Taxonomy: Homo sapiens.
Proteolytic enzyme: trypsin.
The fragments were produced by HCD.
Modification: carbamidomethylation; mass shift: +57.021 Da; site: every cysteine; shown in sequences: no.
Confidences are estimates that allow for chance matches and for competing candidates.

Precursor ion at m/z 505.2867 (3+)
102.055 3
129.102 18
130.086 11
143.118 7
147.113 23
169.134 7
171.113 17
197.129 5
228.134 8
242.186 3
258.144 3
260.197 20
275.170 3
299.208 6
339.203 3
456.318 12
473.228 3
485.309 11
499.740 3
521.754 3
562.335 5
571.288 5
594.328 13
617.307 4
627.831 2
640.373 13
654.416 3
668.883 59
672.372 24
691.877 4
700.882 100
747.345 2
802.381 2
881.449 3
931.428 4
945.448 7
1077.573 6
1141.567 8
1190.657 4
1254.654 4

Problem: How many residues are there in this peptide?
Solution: Its length is 14 residues.

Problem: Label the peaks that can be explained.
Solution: 147.113 y(1) +K, 260.197 y(2) +I, 456.318 y(4) +PV, 654.416 y(6) +PT, 594.328 y(10)(2+), 672.372 y(12)(2+) +GV, 700.882 y(13)(2+) +G, 171.113 b(2) +IG, 228.134 b(3) +G, 1254.654 b(12), 627.831 b(12)(2+), 129.102 y(1)-H2O, 130.086 y(1)-NH3, 242.186 y(2)-H2O, 640.373 y(12)-CH4SO(2+), 668.883 y(13)-CH4SO(2+), 691.877 y(13)-H2O(2+), 1190.657 b(12)-CH4SO, 143.118 a(2), 169.134 PV-CO internal, 197.129 PV internal, 258.144 GVT internal, 102.055 E immonium

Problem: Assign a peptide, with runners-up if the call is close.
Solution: IGGVTERM[+15.9949]PTPVIK, 99%

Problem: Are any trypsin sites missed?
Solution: Yes, 1; the enzyme did not cut after R7.

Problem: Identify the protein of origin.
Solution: Fumarate hydratase, mitochondrial (FH, P07954), residues 81 to 94.